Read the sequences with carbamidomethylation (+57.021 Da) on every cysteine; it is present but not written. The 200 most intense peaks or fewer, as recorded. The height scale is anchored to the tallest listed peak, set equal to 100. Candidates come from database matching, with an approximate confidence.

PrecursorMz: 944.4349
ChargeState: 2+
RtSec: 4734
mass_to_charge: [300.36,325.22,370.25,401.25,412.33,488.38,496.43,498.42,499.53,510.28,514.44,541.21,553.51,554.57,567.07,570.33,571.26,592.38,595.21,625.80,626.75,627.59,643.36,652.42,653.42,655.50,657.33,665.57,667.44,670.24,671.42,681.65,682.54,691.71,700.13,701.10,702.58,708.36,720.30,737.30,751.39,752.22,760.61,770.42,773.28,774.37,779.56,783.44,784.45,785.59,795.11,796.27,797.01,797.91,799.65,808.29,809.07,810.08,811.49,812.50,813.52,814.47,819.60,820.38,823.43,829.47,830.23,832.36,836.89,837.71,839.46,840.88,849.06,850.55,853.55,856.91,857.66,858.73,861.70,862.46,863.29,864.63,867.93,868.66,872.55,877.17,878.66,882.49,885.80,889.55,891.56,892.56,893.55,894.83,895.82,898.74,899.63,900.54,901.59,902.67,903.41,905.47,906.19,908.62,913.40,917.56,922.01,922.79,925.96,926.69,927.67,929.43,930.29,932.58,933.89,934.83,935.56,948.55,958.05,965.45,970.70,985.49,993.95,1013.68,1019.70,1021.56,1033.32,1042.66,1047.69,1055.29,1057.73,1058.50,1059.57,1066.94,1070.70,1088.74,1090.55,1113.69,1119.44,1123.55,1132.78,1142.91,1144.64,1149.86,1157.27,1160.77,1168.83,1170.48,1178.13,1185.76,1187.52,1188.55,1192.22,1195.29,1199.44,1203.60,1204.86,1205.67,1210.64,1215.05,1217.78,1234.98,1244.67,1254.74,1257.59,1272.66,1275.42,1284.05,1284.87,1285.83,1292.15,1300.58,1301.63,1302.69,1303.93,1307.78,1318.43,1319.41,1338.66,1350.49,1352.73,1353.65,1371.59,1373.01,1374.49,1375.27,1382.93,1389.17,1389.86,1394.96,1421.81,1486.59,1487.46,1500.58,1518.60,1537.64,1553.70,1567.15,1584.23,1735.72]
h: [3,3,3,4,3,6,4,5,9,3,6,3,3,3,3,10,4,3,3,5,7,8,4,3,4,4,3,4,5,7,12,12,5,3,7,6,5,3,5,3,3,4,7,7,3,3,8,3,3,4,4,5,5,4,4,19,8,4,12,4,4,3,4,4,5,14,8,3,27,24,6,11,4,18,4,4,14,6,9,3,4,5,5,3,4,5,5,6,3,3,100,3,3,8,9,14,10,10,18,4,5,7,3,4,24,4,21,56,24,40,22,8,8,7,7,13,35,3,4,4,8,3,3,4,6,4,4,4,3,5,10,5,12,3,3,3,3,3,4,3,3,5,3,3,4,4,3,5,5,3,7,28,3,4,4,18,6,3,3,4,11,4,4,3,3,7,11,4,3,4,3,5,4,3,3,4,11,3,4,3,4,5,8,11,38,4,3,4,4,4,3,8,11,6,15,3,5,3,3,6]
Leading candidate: TLWLWECDITAEGCK[Label:13C(6)] (0.99)
Modifications: a heavy SILAC label on K15
Molecular formula: C77[13C]6H124N20O26S2
Calculated mass: 1886.8638 Da
Mass error: -4.5 ppm
Cleavages seen: 8 of 14
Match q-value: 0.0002
Peaks accounted for: y3 (370.25), b3 (401.25), b4-H2O (496.43), b4 (514.44), y5 (570.33), y5 M+1 (571.26), y6 (671.42), b6-H2O (811.49), b6-H2O M+1 (812.50), b6 (829.47), parent-H2O²⁺ (935.56), y9 (1059.57), y10-H2O (1170.48), y10 (1188.55), b9 (1217.78), b10 (1318.43), b10 M+1 (1319.41), b11-H2O (1371.59), y11 (1374.49), y12 (1487.46), b12 (1518.60), b14 (1735.72)

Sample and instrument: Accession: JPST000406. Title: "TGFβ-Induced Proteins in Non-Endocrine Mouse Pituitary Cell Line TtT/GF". In terms of species, the sample is from Mus musculus. Experimental condition: strain: TtT/GF; material: cultured cells; silac mix: vehicle (light) and TGFβ (heavy); fraction: fraction 3. The peptides come from proteins digested with trypsin. Run on LTQ Orbitrap. Low-resolution MS/MS; allow 0.5 m/z on fragment masses.